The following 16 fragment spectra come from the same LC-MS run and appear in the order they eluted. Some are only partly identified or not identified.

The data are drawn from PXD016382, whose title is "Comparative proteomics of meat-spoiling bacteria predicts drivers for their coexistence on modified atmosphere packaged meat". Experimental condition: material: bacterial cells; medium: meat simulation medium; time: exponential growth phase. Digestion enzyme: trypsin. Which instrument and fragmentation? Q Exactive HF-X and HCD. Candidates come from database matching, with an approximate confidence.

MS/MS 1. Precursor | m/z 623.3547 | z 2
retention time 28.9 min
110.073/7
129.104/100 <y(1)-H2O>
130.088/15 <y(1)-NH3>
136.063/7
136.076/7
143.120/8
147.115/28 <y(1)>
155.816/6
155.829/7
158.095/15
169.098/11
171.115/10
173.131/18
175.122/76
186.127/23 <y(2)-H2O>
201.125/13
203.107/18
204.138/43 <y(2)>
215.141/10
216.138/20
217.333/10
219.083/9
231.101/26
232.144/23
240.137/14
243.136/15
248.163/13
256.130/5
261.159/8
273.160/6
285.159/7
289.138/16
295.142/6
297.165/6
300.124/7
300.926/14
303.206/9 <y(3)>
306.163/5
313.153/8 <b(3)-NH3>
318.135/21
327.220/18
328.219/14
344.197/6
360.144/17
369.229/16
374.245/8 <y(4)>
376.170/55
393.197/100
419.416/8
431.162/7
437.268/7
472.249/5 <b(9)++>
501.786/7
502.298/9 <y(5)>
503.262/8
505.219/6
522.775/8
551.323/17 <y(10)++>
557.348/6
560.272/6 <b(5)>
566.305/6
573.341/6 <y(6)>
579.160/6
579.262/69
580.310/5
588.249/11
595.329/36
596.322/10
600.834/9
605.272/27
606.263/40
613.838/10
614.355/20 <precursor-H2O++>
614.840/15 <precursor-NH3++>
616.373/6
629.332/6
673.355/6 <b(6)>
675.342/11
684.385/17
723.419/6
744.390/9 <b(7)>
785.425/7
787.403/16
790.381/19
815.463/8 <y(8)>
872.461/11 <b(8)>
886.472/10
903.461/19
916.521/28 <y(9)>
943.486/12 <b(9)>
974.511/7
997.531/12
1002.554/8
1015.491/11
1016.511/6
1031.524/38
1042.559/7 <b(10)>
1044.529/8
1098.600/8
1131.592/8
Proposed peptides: {"GSK[Carbamidomethyl]TELAQAVGK": "possible, 40%"}
Precursor neutral mass: 1244.695 Da

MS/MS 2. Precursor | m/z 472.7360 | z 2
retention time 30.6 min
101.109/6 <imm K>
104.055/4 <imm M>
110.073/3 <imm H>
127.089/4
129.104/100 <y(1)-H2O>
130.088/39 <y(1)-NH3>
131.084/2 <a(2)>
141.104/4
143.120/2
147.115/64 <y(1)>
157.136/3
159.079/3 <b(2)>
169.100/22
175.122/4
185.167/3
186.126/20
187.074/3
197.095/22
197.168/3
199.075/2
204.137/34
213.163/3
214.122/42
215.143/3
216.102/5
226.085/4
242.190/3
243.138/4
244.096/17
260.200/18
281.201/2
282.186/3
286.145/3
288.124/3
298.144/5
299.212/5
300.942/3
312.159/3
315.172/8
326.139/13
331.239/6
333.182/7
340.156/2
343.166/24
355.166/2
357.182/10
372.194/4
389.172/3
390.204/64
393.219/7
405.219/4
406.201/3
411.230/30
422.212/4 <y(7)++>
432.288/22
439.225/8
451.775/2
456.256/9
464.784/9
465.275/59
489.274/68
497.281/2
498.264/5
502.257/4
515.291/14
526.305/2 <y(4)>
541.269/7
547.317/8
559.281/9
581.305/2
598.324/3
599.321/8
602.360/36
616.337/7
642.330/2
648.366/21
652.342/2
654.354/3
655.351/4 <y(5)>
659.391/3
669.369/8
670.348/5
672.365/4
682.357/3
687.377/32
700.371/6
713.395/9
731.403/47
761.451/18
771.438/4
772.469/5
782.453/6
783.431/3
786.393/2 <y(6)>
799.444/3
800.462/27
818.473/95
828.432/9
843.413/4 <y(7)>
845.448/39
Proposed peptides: {"TGMEHIEK": "possible, 50%", "TGMEHEIK": "unlikely, 5%"}
The peaks leave doubt about the order of one residue pair.
Precursor neutral mass: 943.457 Da

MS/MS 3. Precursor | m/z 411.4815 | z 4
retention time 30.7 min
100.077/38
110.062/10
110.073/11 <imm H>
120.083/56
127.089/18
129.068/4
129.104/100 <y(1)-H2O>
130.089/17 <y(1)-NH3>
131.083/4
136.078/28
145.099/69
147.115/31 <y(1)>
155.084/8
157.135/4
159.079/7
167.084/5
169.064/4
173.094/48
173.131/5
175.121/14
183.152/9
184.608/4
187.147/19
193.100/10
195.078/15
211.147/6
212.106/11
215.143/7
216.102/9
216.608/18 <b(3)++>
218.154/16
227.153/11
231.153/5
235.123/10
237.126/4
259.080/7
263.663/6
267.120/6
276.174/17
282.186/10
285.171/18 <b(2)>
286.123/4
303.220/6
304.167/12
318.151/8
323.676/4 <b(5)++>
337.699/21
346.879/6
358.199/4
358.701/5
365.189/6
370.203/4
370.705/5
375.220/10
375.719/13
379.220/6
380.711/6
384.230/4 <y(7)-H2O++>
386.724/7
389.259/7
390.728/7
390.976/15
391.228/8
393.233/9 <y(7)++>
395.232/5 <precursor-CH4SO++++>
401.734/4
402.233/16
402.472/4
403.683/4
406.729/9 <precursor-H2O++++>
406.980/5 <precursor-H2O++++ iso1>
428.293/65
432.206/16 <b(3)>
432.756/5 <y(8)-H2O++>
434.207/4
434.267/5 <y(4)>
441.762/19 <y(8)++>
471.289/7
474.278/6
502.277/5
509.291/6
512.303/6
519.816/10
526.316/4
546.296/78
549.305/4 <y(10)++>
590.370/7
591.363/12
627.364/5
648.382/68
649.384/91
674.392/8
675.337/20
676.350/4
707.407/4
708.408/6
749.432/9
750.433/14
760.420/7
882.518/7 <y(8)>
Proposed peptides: {"RQM[Oxidation]ITNPHTISSIK via the M+1 peak": "probable, 90%"}
Share of listed intensity explained: 20% | Source protein: Chaperone protein DnaK (dnaK, A0A1D2KP24) | Protein positions: 55-68 | Precursor neutral mass: 1641.897 Da (M+1 peak)

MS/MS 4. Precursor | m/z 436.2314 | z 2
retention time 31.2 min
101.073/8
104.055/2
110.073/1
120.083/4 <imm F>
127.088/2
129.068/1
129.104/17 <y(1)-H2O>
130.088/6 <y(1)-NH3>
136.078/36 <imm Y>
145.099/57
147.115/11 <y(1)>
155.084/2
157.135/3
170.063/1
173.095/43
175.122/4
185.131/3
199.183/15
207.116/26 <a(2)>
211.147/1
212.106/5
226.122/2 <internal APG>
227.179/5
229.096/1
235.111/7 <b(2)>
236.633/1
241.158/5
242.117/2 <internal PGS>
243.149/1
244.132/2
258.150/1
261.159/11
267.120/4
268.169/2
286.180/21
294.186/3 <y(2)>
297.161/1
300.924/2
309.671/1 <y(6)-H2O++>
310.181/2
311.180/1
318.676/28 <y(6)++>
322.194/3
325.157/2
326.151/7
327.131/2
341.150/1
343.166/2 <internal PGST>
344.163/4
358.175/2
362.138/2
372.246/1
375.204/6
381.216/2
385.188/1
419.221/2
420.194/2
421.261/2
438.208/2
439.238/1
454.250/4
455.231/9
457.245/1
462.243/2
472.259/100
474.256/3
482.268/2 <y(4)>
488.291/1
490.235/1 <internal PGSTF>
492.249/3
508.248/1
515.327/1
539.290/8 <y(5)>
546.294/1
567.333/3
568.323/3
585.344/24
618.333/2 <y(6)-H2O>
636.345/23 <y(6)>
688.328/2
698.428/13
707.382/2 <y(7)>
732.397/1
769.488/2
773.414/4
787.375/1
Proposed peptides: {"YAPGSTFK via the M+1 peak": "confident, 99%"}
Share of listed intensity explained: 30% | Precursor neutral mass: 870.448 Da (M+1 peak)

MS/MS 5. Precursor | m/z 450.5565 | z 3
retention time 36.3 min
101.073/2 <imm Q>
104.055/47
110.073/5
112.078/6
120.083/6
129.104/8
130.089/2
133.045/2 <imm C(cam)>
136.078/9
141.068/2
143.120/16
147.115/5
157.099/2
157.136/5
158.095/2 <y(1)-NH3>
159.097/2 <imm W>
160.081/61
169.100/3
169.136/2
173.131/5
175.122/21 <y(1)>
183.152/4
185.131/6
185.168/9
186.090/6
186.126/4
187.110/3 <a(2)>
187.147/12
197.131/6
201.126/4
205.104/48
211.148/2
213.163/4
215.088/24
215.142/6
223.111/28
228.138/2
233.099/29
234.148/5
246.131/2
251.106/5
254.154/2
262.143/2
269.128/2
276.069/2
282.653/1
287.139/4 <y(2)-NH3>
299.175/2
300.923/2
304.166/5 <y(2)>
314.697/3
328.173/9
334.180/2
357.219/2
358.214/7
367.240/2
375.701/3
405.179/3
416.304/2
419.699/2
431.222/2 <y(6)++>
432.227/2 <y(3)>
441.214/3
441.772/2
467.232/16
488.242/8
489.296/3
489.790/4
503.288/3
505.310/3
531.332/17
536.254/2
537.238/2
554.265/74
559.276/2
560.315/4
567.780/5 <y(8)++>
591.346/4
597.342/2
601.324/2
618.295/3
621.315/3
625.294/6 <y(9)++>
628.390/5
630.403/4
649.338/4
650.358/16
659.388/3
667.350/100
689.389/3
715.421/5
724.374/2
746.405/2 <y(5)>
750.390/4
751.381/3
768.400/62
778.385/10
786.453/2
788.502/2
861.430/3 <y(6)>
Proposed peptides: {"VDC[Carbamidomethyl]LDKWQER via the M+1 peak": "probable, 90%"}
Share of listed intensity explained: 7% | Source protein: 3-dehydroquinate dehydratase (aroD, A0A1D2KP01) | Protein positions: 52-61 | Precursor neutral mass: 1348.648 Da (M+1 peak)

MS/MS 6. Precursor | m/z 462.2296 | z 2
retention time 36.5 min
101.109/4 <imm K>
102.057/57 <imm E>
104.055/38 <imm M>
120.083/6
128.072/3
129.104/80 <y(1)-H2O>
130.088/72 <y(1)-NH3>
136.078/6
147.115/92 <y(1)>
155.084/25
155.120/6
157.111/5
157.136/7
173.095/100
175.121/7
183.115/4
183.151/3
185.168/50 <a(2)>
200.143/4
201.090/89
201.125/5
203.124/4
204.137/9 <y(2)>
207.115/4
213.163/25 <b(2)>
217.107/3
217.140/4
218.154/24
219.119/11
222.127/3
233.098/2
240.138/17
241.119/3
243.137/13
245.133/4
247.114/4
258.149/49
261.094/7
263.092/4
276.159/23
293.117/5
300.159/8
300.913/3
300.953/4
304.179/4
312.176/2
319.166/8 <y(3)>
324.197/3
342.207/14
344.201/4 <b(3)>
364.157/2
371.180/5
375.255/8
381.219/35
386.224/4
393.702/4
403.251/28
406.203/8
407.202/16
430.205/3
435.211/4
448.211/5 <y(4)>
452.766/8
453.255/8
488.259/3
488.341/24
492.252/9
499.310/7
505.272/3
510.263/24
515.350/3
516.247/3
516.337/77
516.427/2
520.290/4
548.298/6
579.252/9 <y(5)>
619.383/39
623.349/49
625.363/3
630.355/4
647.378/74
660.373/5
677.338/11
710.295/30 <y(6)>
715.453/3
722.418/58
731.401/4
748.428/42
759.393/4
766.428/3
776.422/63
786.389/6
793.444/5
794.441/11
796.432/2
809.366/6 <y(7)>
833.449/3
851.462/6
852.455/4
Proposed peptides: {"LVMMEDGK via the M+1 peak": "confident, 99%"}
Share of listed intensity explained: 29% | Precursor neutral mass: 922.445 Da (M+1 peak)

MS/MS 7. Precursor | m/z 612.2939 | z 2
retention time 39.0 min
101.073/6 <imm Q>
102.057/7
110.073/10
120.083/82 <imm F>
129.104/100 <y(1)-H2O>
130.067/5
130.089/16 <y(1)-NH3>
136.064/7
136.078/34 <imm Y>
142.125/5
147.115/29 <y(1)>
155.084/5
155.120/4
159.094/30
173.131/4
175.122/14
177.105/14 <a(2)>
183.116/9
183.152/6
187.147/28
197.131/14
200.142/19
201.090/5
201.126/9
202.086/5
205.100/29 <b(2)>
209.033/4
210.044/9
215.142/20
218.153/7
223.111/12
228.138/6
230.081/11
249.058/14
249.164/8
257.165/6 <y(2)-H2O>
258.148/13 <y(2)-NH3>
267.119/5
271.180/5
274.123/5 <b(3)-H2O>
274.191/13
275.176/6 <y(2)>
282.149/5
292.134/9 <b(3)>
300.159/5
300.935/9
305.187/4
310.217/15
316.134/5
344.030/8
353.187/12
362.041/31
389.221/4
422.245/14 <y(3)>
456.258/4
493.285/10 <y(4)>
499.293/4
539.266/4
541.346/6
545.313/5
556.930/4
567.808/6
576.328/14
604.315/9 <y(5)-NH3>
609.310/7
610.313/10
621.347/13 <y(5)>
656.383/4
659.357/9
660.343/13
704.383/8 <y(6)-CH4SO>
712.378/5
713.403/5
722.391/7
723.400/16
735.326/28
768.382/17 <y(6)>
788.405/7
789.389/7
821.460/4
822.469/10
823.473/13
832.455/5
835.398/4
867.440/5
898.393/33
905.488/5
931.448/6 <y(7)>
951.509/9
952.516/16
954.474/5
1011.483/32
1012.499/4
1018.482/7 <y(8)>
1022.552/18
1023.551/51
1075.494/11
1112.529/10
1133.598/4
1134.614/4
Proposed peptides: {"FGSYM[Oxidation]QAFQK via the M+1 peak": "confident, 99%"}
Share of listed intensity explained: 35% | Source protein: Chromosome partition protein Smc (smc, A0A2X0QQ28) | Protein positions: 1131-1140 | Precursor neutral mass: 1222.573 Da (M+1 peak)

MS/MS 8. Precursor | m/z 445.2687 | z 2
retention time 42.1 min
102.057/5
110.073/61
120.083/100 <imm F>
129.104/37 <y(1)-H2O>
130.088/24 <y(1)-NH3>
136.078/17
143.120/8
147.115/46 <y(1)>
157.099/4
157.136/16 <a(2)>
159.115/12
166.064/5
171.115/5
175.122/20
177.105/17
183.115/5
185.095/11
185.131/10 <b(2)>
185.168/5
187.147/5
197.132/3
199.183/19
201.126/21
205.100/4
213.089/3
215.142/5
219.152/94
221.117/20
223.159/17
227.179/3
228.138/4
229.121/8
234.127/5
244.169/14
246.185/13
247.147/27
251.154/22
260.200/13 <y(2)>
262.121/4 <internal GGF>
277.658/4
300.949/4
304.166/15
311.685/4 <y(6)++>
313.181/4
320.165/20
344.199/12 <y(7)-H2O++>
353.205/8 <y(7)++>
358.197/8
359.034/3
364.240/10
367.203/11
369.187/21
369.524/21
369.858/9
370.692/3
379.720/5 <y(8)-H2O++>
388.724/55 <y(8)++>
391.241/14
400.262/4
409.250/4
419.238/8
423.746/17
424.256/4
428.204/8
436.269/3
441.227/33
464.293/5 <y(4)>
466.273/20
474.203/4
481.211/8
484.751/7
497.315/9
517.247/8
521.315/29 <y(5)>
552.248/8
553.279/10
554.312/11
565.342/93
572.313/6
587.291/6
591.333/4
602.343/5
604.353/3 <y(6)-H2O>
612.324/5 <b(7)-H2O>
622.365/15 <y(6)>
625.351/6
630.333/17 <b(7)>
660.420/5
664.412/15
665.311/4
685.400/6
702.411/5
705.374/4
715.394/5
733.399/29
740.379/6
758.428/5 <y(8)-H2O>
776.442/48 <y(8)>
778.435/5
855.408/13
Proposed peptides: {"LAT[Dehydrated]TGGFLK": "probable, 90%"}
Share of listed intensity explained: 32% | Source protein: Signal transduction receptor, cyclic di-AMP binding (darA, A0A1D2KF89) | Protein positions: 30-38 | Precursor neutral mass: 888.523 Da

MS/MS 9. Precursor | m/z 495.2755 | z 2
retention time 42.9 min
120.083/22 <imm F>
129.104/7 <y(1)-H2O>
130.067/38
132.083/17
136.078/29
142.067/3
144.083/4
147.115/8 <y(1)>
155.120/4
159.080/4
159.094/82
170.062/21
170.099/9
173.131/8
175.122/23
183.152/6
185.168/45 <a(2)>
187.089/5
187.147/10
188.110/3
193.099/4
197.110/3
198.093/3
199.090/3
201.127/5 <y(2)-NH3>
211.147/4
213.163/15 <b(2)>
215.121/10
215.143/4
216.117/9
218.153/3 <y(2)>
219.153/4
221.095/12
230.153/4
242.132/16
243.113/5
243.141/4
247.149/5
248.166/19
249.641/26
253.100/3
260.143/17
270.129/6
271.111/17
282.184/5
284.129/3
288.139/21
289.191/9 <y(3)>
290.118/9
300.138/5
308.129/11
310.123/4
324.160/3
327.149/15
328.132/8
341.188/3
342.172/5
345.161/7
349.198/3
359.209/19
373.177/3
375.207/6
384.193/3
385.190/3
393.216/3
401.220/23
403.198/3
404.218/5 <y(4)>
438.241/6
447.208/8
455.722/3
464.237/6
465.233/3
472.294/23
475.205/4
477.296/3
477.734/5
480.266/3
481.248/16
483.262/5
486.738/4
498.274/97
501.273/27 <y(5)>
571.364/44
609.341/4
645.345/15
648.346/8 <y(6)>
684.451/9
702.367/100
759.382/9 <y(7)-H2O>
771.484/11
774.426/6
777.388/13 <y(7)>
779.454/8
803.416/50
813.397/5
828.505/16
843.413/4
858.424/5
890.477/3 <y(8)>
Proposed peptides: {"VIEFPN[Deamidated]AAK": "probable, 90%"}
Share of listed intensity explained: 14% | Precursor neutral mass: 988.536 Da

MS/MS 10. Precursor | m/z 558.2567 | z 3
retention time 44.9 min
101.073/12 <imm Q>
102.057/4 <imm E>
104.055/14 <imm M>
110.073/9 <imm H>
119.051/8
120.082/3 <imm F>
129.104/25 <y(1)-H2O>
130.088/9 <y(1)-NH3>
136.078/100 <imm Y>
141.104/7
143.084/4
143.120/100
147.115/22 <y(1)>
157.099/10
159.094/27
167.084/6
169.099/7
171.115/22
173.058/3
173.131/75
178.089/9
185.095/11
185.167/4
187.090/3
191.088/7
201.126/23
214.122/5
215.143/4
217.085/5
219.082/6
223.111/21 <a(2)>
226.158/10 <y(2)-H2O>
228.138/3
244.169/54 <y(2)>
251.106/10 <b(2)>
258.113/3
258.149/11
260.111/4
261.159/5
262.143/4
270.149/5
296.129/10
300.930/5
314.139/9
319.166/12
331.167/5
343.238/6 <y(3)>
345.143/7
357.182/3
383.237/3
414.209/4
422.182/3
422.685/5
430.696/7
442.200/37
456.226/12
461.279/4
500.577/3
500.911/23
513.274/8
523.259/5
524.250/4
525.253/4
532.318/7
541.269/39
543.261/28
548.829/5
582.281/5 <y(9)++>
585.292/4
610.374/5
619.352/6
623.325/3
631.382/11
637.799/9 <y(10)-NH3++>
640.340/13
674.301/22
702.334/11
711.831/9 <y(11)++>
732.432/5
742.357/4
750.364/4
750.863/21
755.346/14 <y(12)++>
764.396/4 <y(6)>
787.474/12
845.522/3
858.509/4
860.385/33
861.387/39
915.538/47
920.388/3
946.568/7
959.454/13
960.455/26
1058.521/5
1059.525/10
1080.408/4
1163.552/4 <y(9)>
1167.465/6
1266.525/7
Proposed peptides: {"YSMQFDHYEEVPK": "probable, 90%"}
Share of listed intensity explained: 26% | Source protein: Elongation factor G (fusA, A0A1D2JVD7) | Protein positions: 666-678 | Precursor neutral mass: 1671.748 Da

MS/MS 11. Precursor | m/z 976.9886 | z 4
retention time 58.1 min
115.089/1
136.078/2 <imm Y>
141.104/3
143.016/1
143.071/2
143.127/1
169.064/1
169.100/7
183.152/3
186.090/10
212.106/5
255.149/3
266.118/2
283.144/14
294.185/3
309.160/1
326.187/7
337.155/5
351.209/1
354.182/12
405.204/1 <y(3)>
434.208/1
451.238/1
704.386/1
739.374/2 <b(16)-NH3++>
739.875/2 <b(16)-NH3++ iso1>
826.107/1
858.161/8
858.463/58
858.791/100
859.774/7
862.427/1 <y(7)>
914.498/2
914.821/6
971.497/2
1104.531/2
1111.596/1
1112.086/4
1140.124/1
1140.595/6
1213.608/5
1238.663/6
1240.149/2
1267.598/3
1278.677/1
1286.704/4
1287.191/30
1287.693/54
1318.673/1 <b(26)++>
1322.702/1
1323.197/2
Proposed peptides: {"GGNGGLDLADKVVNAIDEHTGTYQPIYDQEQSIEEK via the M+1 peak": "unlikely, 25%", "GGN[Deamidated]GGLDLADKVVNAIDEHTGTYQPIYDQEQSIEEK": "unlikely, 5%"}
A deamidated peptide is hard to tell from a heavier isotope of the unmodified one.
Precursor neutral mass: 3903.925 Da (M+1 peak)

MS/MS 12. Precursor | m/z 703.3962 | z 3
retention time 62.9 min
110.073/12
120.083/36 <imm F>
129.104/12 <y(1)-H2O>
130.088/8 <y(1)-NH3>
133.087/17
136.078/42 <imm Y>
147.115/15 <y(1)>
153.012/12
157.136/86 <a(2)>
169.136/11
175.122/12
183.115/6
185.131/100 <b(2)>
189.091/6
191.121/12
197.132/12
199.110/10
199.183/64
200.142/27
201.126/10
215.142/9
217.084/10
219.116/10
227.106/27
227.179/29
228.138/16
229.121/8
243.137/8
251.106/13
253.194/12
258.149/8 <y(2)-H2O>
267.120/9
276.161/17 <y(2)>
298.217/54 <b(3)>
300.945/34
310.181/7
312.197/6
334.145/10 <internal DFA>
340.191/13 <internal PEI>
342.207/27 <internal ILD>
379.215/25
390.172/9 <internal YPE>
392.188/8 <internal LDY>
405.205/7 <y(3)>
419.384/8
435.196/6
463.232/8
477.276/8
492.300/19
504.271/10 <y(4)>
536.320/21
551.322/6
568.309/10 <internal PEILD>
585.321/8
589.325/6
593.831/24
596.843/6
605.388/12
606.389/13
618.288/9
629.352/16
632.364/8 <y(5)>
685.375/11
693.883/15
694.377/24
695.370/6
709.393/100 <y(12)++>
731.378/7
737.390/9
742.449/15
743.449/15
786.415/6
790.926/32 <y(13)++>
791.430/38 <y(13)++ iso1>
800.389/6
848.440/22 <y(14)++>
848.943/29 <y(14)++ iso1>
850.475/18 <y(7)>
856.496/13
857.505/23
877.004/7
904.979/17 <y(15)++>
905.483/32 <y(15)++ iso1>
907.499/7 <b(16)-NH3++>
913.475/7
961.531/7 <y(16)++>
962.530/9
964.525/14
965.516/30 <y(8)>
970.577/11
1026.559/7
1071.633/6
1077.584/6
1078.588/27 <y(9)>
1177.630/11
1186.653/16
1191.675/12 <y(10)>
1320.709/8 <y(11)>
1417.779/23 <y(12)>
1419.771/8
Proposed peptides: {"ALILDYPEILDFAKVEEK via the M+2 peak": "confident, 99%"}
Share of listed intensity explained: 51% | Precursor neutral mass: 2107.167 Da (M+2 peak)

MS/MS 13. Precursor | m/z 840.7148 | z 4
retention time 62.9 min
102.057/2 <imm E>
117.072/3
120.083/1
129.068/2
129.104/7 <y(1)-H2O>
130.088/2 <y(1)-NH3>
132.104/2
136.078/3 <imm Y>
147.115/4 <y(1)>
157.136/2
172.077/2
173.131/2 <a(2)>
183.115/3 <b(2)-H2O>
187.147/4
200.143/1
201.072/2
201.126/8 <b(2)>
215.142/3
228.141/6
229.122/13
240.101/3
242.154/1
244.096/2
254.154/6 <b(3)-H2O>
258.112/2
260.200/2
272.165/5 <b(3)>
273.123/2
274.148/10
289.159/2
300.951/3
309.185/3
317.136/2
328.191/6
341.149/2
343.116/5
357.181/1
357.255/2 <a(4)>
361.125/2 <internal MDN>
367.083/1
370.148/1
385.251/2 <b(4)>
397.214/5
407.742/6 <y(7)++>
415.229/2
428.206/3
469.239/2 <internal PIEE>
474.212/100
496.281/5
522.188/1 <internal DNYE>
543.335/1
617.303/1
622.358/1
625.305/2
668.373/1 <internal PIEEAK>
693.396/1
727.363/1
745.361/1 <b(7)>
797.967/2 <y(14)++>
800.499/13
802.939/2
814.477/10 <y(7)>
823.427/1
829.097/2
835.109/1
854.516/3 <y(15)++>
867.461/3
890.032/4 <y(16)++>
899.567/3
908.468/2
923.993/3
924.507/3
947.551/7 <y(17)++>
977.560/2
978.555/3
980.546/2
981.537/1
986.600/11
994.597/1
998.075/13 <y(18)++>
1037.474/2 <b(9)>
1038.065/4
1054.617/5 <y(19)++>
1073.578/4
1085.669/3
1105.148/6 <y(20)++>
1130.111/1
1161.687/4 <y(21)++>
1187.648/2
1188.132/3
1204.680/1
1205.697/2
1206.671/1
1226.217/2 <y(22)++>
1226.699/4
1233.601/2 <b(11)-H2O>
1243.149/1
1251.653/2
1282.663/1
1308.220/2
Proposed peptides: {"LSALMDNYELTLTDALERPALTLPIEEAKK via the M+1 peak": "probable, 90%"}
Share of listed intensity explained: 29% | Source protein: Chromosome partition protein Smc (smc, A0A2X0QQ28) | Protein positions: 942-971 | Precursor neutral mass: 3358.830 Da (M+1 peak)

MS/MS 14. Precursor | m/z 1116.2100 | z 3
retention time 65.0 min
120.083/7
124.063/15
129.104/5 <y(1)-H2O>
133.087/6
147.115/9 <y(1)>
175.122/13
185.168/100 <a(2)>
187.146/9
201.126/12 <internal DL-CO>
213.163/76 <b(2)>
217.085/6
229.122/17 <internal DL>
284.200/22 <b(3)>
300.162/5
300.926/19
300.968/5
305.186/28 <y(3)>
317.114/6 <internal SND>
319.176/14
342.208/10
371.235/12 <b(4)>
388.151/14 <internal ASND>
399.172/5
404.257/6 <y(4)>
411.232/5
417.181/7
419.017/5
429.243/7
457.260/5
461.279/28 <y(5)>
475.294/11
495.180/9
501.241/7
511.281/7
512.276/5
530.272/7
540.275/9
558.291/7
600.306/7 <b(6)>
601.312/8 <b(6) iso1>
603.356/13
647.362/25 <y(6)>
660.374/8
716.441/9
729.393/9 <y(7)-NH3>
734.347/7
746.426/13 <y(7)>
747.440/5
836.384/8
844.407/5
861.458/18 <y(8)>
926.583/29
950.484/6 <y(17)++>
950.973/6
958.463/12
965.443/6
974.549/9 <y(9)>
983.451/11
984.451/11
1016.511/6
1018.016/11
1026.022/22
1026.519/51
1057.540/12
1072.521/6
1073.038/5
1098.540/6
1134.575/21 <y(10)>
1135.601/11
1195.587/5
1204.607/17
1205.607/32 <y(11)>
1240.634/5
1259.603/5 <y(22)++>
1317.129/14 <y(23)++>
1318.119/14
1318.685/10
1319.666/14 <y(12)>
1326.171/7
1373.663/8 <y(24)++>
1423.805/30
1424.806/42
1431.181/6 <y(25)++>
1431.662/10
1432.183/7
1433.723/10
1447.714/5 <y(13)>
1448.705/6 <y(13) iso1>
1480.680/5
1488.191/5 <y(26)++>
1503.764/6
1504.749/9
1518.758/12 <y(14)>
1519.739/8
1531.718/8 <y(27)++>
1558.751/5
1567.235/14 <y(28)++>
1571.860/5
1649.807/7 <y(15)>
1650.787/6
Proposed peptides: {"IVASNDLDENMIMHLMAQNAC[Carbamidomethyl]IDVWGVGTK via the M+1 peak": "confident, 99%"}
Share of listed intensity explained: 47% | Precursor neutral mass: 3345.608 Da (M+1 peak)

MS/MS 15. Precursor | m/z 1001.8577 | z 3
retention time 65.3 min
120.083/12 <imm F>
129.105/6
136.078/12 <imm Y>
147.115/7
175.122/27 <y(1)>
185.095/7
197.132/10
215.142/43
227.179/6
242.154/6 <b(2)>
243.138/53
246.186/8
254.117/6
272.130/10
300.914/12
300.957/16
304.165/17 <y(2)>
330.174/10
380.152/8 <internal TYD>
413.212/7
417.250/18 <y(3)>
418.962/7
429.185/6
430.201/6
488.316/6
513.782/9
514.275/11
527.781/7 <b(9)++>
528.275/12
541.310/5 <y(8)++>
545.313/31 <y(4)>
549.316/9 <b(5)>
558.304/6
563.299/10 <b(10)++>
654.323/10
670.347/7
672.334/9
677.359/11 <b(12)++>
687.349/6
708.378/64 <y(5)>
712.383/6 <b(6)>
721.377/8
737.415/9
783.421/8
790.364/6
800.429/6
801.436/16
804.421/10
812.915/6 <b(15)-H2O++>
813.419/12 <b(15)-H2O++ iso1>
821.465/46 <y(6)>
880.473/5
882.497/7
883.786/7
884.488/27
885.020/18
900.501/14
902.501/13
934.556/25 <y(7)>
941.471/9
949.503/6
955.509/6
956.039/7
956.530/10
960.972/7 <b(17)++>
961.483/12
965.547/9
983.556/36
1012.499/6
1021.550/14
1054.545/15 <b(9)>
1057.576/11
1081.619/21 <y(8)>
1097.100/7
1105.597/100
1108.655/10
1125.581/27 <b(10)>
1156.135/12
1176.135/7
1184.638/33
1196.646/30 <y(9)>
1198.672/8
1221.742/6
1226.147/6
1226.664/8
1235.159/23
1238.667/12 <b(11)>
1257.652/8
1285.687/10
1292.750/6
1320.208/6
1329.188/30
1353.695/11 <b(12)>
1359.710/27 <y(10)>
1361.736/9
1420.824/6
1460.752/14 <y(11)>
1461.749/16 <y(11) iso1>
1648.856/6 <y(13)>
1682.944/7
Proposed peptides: {"IQGLHYDNLALDSTTYDFLLYQLER via the M+2 peak": "confident, 99%"}
Share of listed intensity explained: 37% | Precursor neutral mass: 3002.551 Da (M+2 peak)

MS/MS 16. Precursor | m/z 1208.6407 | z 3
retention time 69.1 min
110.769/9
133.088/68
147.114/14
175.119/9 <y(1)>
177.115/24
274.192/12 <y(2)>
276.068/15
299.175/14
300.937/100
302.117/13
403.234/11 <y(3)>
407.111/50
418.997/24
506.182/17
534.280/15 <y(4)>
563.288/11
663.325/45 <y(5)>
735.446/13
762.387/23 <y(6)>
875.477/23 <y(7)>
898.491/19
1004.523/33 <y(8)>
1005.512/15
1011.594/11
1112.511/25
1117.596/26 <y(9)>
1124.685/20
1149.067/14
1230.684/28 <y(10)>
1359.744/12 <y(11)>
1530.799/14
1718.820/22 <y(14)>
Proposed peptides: {"QVGVDYLVVFLN[Deamidated]KTDLVDDEELIELVEMEVR via the M+1 peak": "possible, 45%", "QVGVDYLVVFLNKTDLVDDEELIELVEMEVR via the M+2 peak": "possible, 40%", "Q[Deamidated]VGVDYLVVFLNKTDLVDDEELIELVEMEVR via the M+1 peak": "unlikely, 5%"}
A deamidated peptide is hard to tell from a heavier isotope of the unmodified one.
Precursor neutral mass: 3622.900 Da (M+1 peak)